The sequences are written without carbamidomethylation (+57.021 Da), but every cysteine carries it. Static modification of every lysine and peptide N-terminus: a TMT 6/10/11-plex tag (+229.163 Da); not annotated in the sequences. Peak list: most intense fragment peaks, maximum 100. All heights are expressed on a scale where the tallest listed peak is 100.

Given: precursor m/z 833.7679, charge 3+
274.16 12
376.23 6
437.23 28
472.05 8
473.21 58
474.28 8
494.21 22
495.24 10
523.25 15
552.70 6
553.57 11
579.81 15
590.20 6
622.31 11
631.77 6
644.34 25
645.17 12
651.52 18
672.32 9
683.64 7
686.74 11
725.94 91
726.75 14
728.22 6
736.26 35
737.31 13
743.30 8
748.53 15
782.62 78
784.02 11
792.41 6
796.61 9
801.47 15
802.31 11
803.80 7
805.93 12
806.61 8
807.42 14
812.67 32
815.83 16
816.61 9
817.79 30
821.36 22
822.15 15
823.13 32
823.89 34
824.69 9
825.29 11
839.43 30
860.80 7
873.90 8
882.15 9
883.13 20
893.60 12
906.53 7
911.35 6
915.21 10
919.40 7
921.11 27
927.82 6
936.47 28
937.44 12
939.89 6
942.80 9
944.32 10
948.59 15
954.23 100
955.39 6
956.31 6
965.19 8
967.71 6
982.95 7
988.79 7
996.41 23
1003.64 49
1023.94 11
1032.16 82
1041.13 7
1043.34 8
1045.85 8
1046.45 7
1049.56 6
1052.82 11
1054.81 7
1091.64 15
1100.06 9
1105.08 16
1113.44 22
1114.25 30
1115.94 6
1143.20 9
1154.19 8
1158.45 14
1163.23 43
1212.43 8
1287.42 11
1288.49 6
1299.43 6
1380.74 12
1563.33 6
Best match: AVMNSQQGIEYILSNQGYVR
Est. probability: 99%
Lower-ranked matches: -
Modified residues: only the fixed ones
Formula: C106[13C]4H176N29[15N]O34S
Monoisotopic mass: 2498.2790 Da
Precursor error: +1.1 ppm
Intensity explained: 40%
Backbone bonds with an ion: 13 of 19
Organism: Mus musculus
Neutral mass: 2498.282 Da
Residues the ladder does not order: V2-N4, S5-I9
Peak identities: b11++ at 725.94, b17++ at 1032.16, b12++ at 782.62, b16++ at 1003.64, b19++ at 1163.23, y6 at 736.26, y7 at 823.13, b13++ at 839.43, y3 at 437.23, y8 at 936.47, b10++ at 644.34, b18++ at 1113.44, y4 at 494.21, b9 at 1158.45, y6 M+1 at 737.31, y2 at 274.16, y8 M+1 at 937.44, y5 at 622.31, y4 M+1 at 495.24, y19++ at 1100.06, b19-H2O++ at 1154.19, y10 at 1212.43, y9 at 1049.56, y16++ at 927.82

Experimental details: Species listed for the study: Homo sapiens and Mus musculus. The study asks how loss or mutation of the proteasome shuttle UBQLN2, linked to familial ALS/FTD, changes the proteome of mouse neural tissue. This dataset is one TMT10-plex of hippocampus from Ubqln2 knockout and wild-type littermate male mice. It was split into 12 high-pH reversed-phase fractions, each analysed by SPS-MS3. Urea lysis, reduction/alkylation, methanol-chloroform precipitation, LysC/trypsin digestion, TMT10-plex labelling, basic-pH reversed-phase fractionation (12 fractions), nanoLC C18 with SPS-MS3 on an Orbitrap Fusion. The sample: material: hippocampus; tmt channels: Ubqln2 knockout and wild type littermates mixed; method: TMT10-plex SPS-MS3, Orbitrap Fusion; fraction: 1. The proteins had been digested by trypsin. Fragmentation method: CID. Low-resolution MS/MS; allow 0.5 m/z on fragment masses.